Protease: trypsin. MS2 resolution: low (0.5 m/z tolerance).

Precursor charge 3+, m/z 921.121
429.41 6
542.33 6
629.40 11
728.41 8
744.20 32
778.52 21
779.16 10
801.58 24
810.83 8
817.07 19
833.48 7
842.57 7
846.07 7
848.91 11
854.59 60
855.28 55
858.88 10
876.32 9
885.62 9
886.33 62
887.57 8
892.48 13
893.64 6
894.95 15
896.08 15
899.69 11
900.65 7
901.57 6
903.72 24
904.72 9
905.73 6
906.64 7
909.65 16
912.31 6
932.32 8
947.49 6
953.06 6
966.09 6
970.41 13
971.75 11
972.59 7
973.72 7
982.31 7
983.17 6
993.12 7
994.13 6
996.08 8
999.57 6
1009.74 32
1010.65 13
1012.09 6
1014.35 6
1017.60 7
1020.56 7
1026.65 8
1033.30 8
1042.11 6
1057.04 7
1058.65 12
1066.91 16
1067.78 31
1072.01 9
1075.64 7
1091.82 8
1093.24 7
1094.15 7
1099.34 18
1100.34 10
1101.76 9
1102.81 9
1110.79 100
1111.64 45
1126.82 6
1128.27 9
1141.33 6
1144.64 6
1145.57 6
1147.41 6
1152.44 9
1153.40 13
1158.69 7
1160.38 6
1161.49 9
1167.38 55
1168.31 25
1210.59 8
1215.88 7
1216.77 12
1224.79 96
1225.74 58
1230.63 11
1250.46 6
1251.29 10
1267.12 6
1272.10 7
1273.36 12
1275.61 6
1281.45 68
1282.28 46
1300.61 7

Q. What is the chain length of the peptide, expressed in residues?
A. 24 residues.

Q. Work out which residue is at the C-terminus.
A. Lysine (K)

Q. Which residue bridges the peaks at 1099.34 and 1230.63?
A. Measured gap 131.29 versus residue mass 131.04: a match to methionine (M).

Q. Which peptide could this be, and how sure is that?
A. SLLDLSDSTLDDKKMEELVTSMYK [almost certain, 99%]

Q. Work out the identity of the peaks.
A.
542.33  b5
744.20  b7
778.52  y20+++
801.58  y13++
854.59  y22+++
858.88  y14++
932.32  b9
966.09  y16++
970.41  y8
1009.74  y17++
1066.91  y18++ or b19++
1099.34  y9
1100.34  y9 iso1
1110.79  y19++
1160.38  b11
1161.49  b21++
1167.38  y20++
1224.79  y21++
1230.63  y10
1275.61  b12
1281.45  y22++